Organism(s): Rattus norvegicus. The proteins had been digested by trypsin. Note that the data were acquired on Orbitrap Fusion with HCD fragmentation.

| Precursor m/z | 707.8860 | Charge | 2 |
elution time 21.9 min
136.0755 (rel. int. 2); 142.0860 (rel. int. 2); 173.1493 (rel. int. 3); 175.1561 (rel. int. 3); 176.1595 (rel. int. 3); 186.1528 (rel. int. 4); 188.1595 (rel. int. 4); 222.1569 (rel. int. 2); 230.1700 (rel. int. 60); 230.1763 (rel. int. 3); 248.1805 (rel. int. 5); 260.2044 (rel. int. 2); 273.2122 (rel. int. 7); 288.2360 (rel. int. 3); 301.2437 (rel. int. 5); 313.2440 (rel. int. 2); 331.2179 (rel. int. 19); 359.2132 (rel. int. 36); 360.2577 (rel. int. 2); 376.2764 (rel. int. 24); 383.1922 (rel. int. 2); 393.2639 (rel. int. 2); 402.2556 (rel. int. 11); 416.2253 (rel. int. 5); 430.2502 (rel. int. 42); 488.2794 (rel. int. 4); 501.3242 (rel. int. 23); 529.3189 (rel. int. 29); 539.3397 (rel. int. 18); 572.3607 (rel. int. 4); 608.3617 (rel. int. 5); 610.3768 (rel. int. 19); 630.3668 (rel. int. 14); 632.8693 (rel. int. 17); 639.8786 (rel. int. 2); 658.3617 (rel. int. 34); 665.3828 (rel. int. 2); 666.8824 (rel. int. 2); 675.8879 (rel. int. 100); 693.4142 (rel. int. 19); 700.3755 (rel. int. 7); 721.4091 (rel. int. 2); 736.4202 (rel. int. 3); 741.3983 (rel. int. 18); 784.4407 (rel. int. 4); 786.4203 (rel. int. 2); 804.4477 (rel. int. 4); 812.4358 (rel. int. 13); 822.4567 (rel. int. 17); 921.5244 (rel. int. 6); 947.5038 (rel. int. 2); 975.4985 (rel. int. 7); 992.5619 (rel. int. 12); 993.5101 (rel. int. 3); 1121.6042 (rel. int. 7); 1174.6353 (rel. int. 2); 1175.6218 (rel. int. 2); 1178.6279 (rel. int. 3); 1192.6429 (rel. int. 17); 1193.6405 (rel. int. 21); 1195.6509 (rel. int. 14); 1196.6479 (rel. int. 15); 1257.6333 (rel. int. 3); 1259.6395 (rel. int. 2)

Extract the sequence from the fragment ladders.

Precursor m/z = 707.8860, charge = 2+, neutral mass = 1413.757 Da.

Reading from the C-terminal end, the y series starts at water plus a proton (19.018):
y1 376.2764: +357.2586 = K(+229.16)
y2 539.3397: +163.0633 = Y
y3 610.3768: +71.0371 = A
MH+ exceeds the last y ion by 804.39, corresponding to a stretch that the mass alone does not identify

b ladder, read from the N-terminal end, beginning with a proton (1.007):
b1 359.2132: +358.2059 = E with the terminal +229.16
b2 430.2502: +71.0370 = A
b3 529.3189: +99.0687 = V
b4 658.3617: +129.0428 = E

Between the cleavages of b 658.3617 and y 610.3768, by the precursor mass: 147.03 = M(+15.99)

Result: (tmt)-EAVEM(ox)AYK(tmt), 1413.758 Da (calculated).

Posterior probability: 99%
Labelled peaks: 675.8879 [parent-CH4SO^2], 230.1700 [tag ion], 430.2502 [b_2], 359.2132 [b_1], 658.3617 [b_4], 529.3189 [b_3], 376.2764 [y_1], 501.3242 [a_3], 693.4142 [y_4-CH4SO], 331.2179 [a_1], 610.3768 [y_3], 539.3397 [y_2], 741.3983 [b_5-CH4SO], 822.4567 [y_5-CH4SO], 630.3668 [a_4], 812.4358 [b_6-CH4SO], 992.5619 [y_7-CH4SO], 402.2556 [a_2], 975.4985 [b_7-CH4SO], 921.5244 [y_6-CH4SO], 136.0755 [immonium Y]